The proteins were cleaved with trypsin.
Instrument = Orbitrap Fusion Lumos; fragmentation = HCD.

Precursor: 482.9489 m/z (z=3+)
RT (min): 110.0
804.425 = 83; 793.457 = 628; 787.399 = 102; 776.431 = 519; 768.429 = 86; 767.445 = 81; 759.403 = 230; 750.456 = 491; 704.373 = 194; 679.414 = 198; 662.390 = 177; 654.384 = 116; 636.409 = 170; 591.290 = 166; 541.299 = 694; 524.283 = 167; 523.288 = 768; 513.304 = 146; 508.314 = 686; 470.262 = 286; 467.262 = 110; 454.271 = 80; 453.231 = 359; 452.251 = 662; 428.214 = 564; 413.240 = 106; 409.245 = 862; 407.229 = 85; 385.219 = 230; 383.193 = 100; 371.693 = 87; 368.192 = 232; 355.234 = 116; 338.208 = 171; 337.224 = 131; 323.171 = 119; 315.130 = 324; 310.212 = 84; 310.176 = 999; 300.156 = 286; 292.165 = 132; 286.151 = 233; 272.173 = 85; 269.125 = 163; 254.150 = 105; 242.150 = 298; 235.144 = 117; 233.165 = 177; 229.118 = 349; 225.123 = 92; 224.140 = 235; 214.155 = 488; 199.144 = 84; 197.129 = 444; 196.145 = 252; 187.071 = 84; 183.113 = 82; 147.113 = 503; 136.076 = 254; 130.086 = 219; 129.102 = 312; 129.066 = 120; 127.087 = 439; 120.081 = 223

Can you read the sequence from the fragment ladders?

The precursor is at m/z 482.9489, its charge is 3+, and its neutral mass is 1445.825 Da.

The y ladder begins at 19.018 (water plus a proton) and is read from the C-terminus:
y1 147.113: +128.095 = K
y2 310.176: +163.063 = Y
y3 409.245: +99.069 = V
y4 508.314: +99.069 = V
y5 679.414: +171.100 = K(+43.01)
y6 793.457: +114.043 = N
From the final y ion to the whole peptide (MH+): 653.38 = an open gap

b ions in order from the N-terminus, measured from a proton (1.007):
b2 242.150: +241.143 = a gap consistent with L/I + Q
b3 355.234: +113.084 = L/I
b4 470.262: +115.028 = D
b5 541.299: +71.037 = A
b6 654.384: +113.085 = L/I
b7 768.429: +114.045 = N

These steps get as far as (241.143 Da)LDALNK[+43.0058]VVYK, leaving the gaps open. L stands for leucine or isoleucine, which have the same mass.

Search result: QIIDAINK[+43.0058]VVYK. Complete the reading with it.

241.143 Da is QI, whose residues add up to 241.143.
The peptide's calculated mass is 1445.824 Da.

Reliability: probable
Ion assignments:
129.102 → y1-H2O
130.086 → y1-NH3
136.076 → immonium Y
147.113 → y1
187.071 → internal DA
199.144 → internal VV
214.155 → a2
224.140 → b2-H2O
225.123 → b2-NH3
229.118 → internal ID
242.150 → b2
286.151 → internal NK[+43.0058]
292.165 → y2-H2O
300.156 → internal IDA
310.176 → y2
337.224 → b3-H2O
338.208 → b3-NH3
355.234 → b3
385.219 → internal NK[+43.0058]V
409.245 → y3
413.240 → internal IIDA
452.251 → b4-H2O
453.231 → b4-NH3
470.262 → b4
508.314 → y4
513.304 → a5
523.288 → b5-H2O
541.299 → b5
654.384 → b6
662.390 → y5-NH3
679.414 → y5
768.429 → b7
776.431 → y6-NH3
793.457 → y6